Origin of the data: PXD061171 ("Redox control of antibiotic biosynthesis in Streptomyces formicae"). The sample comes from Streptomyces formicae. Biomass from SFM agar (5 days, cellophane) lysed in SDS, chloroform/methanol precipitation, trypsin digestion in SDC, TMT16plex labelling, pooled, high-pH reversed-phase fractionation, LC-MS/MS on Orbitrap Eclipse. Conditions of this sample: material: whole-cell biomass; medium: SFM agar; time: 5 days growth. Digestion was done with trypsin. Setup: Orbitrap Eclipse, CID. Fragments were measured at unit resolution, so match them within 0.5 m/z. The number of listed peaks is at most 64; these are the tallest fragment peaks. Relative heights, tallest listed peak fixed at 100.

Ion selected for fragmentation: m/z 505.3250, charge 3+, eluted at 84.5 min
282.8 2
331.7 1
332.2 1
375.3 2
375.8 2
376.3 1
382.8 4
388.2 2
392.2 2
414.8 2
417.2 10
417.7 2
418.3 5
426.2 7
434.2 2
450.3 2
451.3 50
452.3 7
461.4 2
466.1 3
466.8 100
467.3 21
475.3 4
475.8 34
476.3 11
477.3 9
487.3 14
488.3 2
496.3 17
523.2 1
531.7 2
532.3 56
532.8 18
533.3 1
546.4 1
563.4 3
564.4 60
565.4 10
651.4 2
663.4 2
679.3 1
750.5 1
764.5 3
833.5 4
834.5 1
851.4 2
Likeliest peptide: [TMTpro]-AFGAISVLK[TMTpro]
Estimated probability: 0.99
Other candidates: none in contention
Modified residues: a TMTpro tag on the N-terminus and a TMTpro tag on K9; Calculated monoisotopic mass: 1512.9525 Da; Error: +0.4 ppm; Protein: Integral membrane protein (KY5_5657, A0A291QGW4); Protein's organism: Streptomyces formicae; Specificity: one end was not made by the enzyme
Fragment matches: 451.3 -> y1; 564.4 -> y2; 282.8 -> y2 2+; 375.8 -> y4 2+; 496.3 -> y7 2+; 764.5 -> b5; 382.8 -> b5 2+; 426.2 -> b6 2+; 475.8 -> b7 2+; 532.3 -> b8 2+; 434.2 -> y1-NH3; 487.3 -> y7-H2O 2+; 833.5 -> b6-H2O; 417.2 -> b6-H2O 2+; 466.8 -> b7-H2O 2+; 452.3 -> y1 isotope; 565.4 -> y2 isotope; 834.5 -> b6-H2O isotope